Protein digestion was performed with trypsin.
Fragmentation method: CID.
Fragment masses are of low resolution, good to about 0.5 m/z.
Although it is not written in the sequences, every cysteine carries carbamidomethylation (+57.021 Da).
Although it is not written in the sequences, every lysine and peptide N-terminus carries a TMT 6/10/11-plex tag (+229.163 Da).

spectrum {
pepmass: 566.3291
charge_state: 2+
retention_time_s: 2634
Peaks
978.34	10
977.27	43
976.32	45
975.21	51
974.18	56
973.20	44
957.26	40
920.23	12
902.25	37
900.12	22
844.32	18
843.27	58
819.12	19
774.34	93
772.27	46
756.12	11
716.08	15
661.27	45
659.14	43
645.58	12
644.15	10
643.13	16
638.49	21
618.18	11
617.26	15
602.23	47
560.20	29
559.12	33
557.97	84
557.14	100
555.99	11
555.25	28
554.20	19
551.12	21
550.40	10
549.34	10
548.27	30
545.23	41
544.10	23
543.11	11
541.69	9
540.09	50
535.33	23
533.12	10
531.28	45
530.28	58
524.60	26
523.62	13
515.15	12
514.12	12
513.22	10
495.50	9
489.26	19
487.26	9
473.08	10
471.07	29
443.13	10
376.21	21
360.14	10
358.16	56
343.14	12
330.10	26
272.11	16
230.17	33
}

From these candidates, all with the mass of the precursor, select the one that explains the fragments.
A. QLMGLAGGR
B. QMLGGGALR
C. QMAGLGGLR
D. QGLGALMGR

Which one? A, QLMGLAGGR.

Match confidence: confident
Peak annotations: [(360.14, "y(4)"), (473.08, "y(5) +L"), (530.28, "y(6) +G"), (661.27, "y(7) +M"), (774.34, "y(8) +L"), (358.16, "b(1) +Q"), (471.07, "b(2) +L"), (602.23, "b(3) +M"), (659.14, "b(4) +G"), (772.27, "b(5) +L"), (843.27, "b(6) +A"), (957.26, "b(8) +GG"), (330.10, "a(1)"), (443.13, "a(2)"), (557.14, "parent-18^2"), (844.32, "b(6)+i")]